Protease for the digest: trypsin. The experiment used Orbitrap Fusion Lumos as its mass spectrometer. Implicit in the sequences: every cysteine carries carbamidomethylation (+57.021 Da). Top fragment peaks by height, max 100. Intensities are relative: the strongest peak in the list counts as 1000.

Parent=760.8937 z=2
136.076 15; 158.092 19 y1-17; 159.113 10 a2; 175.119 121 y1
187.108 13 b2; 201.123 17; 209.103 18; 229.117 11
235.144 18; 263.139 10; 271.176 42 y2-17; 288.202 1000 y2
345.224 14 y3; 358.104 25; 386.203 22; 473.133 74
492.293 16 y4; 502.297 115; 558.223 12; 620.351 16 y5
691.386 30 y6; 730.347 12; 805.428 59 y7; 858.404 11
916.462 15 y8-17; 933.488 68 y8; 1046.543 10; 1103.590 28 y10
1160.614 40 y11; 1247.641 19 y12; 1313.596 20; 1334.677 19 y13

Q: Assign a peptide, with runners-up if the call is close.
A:
- VSSSGGLQNAQFGIR: 99%

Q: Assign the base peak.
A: m/z 288.202, ion y2, the last 2 residues (IR), charge 1+.